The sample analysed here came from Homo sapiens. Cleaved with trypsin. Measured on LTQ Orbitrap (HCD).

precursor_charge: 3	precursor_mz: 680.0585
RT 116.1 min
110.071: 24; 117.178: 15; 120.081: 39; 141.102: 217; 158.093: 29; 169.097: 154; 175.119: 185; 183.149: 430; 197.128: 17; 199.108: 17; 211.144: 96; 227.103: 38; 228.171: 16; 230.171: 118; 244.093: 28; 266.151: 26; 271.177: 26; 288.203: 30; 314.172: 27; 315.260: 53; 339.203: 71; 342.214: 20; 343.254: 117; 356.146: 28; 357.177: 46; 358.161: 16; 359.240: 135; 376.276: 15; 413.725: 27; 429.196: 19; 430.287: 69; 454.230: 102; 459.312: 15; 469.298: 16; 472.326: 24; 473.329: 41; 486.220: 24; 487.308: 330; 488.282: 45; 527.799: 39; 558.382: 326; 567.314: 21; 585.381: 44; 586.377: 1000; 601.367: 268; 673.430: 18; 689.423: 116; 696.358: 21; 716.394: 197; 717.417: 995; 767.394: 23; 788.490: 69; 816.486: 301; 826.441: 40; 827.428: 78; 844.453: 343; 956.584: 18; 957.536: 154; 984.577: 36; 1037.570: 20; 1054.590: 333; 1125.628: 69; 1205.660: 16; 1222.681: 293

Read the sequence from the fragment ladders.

Precursor (3+) at m/z 680.0585: neutral mass 2037.154 Da.

The y series goes from the C-terminus, and its starting value is water plus a proton (19.018):
y1 175.119: +156.101 = R
y2 288.203: +113.084 = L/I
y3 359.240: +71.037 = A
y4 488.282: +129.042 = E
y5 601.367: +113.085 = L/I
y6 716.394: +115.027 = D
y7 844.453: +128.059 = Q
y8 957.536: +113.083 = L/I
y9 1054.590: +97.054 = P
y10 1125.628: +71.038 = A
y11 1222.681: +97.053 = P
Between the last y ion and the whole peptide (MH+): 815.48 = an unresolved gap

Reading from the N-terminal end, the b series starts at a proton (1.007):
b1 343.254: +342.247 = L/I with the terminal +229.16
b2 430.287: +87.033 = S
b3 487.308: +57.021 = G
b4 586.377: +99.069 = V
b5 717.417: +131.040 = M
b6 816.486: +99.069 = V
b8 984.577: +168.091 = a gap that may be A + P (this step gives no order)

The match is the peptide (tmt)-LSGVMVPAPIQDLEALR. Its calculated mass is 2037.150 Da. Telling L from I takes more than these masses.

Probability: 0.99
Fragment assignments: [(175.119, "y1"), (288.203, "y2"), (359.240, "y3"), (488.282, "y4"), (601.367, "y5"), (716.394, "y6"), (844.453, "y7"), (957.536, "y8"), (1054.590, "y9"), (527.799, "y9^2+"), (1125.628, "y10"), (1222.681, "y11"), (343.254, "b1"), (430.287, "b2"), (487.308, "b3"), (586.377, "b4"), (717.417, "b5"), (816.486, "b6"), (984.577, "b8"), (158.093, "y1-17"), (271.177, "y2-17"), (342.214, "y3-17"), (826.441, "y7-18"), (827.428, "y7-17"), (413.725, "y7-18^2+"), (1037.570, "y9-17"), (1205.660, "y11-17"), (469.298, "b3-18"), (315.260, "a1"), (459.312, "a3"), (558.382, "a4"), (689.423, "a5"), (788.490, "a6"), (956.584, "a8"), (141.102, "internal PA-28"), (169.097, "internal PA"), (183.149, "internal PI-28"), (197.128, "internal VP"), (211.144, "internal PI"), (244.093, "internal QD"), (266.151, "internal PAP"), (314.172, "internal LEA"), (339.203, "internal PIQ"), (357.177, "internal IQD"), (358.161, "internal DLE"), (429.196, "internal DLEA"), (454.230, "internal PIQD"), (486.220, "internal QDLE"), (567.314, "internal PIQDL"), (696.358, "internal PIQDLE"), (230.171, "tag ion")]